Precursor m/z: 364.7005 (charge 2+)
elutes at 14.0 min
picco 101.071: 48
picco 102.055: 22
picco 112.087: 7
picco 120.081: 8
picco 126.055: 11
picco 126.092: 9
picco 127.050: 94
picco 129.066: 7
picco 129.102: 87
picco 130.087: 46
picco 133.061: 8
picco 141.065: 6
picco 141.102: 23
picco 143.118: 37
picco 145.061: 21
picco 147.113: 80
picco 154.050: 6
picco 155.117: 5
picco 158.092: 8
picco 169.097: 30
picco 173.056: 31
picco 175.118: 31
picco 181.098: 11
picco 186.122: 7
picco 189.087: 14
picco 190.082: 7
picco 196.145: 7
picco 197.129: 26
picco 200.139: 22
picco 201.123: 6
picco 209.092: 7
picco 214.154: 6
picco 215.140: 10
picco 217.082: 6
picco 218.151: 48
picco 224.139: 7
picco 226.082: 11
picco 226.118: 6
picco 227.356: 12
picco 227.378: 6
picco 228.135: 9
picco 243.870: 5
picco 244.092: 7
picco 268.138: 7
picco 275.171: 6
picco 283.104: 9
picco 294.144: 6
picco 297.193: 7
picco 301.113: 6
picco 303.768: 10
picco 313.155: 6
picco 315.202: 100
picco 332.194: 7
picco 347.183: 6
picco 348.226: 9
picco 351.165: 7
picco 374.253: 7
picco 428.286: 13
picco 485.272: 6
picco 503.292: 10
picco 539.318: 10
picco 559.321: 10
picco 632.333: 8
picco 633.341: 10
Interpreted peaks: {"101.071": "Q immonium", "129.102": "y1-H2O", "130.087": "y1-NH3", "145.061": "a2", "147.113": "y1", "173.056": "b2", "200.139": "y2-H2O", "201.123": "y2-NH3", "218.151": "y2", "283.104": "b3-H2O", "297.193": "y3-H2O", "301.113": "b3", "315.202": "y3", "428.286": "y4", "539.318": "y5-NH3"}
Suggested sequence: GDQLPAK
Certainty: 0.95
Calculated mass: 727.3865 Da
Mass error: -0.0 ppm
Protein match: Phenylalanine--tRNA ligase alpha subunit (alpha-PheRS, Q9W3J5)
Position in protein: 147-153
Taxon: Drosophila melanogaster

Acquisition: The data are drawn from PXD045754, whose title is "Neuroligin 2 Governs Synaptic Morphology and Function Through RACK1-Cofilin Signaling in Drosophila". The material is from Drosophila melanogaster. The sample: extract: affinity pull-down. Cleavage enzyme: trypsin. Note that the data were acquired on Q Exactive with HCD fragmentation.